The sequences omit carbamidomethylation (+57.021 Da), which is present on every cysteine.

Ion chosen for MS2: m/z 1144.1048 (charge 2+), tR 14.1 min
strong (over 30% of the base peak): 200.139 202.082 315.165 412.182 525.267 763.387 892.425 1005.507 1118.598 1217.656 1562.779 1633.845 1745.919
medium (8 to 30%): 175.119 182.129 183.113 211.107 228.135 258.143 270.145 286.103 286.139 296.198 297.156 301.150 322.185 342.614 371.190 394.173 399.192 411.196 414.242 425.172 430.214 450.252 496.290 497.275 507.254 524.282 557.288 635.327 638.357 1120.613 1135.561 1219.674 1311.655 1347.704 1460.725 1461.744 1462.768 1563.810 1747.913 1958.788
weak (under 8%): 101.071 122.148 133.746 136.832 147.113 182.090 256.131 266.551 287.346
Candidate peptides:
  QVSNLLATNEVLLEQNAQFR, probability 0.99
Calculated mass: 2286.1968 Da
Mass error: -0.8 ppm
Share of listed intensity explained: 55%
Bond coverage: 12 of 19
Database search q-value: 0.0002
Order not fixed by the main ion series: Q1-V2, N4-L5, L6-E10, N16-A17
Ion assignments: b(5)-NH3+ at 525.27; y(9)+ at 1118.60; y(8)+ at 1005.51; b(3)+ at 315.17; y(7)+ at 892.43; y(6)+ at 763.39; a(2)+ at 200.14; b(4)-NH3+ at 412.18; y(10)+ at 1217.66; internal SN at 202.08; y(15)+ at 1745.92; y(1)+ at 175.12; b(4)-H2O+ at 411.20; b(2)+ at 228.14; b(3)-H2O+ at 297.16; b(6)-NH3+ at 638.36; y(5)+ at 635.33; internal VSN at 301.15; b(5)-H2O+ at 524.28; y(2)+ at 322.19; y(3)+ at 450.25; b(2)-NH3+ at 211.11; internal LEQ at 371.19; a(1)+ at 101.07

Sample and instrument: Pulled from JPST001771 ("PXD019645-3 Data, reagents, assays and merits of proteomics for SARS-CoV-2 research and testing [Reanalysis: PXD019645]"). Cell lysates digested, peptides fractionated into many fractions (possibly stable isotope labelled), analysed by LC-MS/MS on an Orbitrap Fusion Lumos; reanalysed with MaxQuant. Recorded for this sample: material: cells. Digestion enzyme: trypsin. Analysis was carried out on Orbitrap Fusion Lumos.